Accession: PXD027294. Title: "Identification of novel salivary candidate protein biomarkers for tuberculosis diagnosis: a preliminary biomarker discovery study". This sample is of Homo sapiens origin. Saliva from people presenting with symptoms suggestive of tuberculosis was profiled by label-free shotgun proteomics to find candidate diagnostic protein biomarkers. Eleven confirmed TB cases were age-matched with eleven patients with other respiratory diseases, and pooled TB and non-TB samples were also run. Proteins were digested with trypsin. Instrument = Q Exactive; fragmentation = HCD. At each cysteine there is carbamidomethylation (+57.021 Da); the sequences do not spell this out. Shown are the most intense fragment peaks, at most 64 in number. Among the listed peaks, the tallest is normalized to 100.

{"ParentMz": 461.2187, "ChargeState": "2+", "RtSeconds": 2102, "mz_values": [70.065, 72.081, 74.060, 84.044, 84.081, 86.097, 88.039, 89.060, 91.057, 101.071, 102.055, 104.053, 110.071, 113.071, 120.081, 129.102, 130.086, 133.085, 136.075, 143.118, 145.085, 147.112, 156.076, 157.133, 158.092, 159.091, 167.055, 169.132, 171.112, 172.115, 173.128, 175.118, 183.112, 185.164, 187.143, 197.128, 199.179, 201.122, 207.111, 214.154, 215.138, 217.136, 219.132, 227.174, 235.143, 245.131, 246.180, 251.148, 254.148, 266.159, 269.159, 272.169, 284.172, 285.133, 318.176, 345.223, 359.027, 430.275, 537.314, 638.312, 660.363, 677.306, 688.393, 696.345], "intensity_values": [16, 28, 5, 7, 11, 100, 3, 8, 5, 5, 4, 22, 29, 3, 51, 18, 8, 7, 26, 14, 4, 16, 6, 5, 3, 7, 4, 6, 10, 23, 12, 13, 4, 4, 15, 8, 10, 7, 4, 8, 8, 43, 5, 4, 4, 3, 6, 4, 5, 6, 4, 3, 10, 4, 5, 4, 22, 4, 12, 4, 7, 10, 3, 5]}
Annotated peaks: -
Putative peptide: unknown
Observed mass: 920.423 Da